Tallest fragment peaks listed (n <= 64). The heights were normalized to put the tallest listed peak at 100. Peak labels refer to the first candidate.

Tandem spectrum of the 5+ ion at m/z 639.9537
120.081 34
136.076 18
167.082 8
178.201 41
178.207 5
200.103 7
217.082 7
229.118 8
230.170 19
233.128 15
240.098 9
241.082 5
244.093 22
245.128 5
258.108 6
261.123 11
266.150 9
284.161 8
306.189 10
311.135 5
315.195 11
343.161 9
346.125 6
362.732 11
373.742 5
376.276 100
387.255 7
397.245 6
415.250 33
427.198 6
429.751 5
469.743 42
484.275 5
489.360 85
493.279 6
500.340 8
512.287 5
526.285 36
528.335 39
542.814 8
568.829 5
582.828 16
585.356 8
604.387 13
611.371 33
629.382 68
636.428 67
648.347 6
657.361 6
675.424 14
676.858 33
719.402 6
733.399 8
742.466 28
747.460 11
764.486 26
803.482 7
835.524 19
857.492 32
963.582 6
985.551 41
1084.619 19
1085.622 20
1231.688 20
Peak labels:
* 120.081 = F immonium
* 136.076 = Y immonium
* 200.103 = internal QA
* 217.082 = internal SE
* 229.118 = internal ID
* 230.170 = tag ion
* 233.128 = internal PY-CO
* 240.098 = internal EQ-H2O
* 244.093 = internal DQ
* 245.128 = internal FP
* 258.108 = internal EQ
* 261.123 = internal PY
* 266.150 = internal PSV-H2O
* 284.161 = internal PSV
* 343.161 = internal DQV
* 346.125 = internal SEE
* 376.276 = y1
* 387.255 = a2
* 397.245 = internal PSVL
* 415.250 = b2
* 484.275 = internal PSVLS
* 489.360 = y2
* 500.340 = a3
* 528.335 = b3
* 611.371 = b4-H2O
* 629.382 = b4
* 636.428 = y3
* 657.361 = internal PYPSVL
* 742.466 = b5
* 747.460 = y4-NH3
* 764.486 = y4
* 835.524 = y5
* 857.492 = b6
* 963.582 = y6
* 985.551 = b7
* 1084.619 = b8
* 1085.622 = b8 isotope
* 1231.688 = b9
Peptide call: (+229.16)-GQLTIDQVFPYPSVLSEEQAQFLK(+229.16)
Confidence in the match: secure
Chemical formula: C142[13C]8H233N31[15N]2O43; Calculated monoisotopic mass: 3194.7269 Da; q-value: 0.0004; Protein: Very long-chain specific acyl-CoA dehydrogenase, mitochondrial (Acadvl, P50544); Location: 81-104

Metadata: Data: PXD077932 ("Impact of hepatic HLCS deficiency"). The sample analysed here came from Mus musculus. Enzyme used for proteolysis: trypsin. Mass spectrometer Orbitrap Fusion Lumos, fragmentation HCD.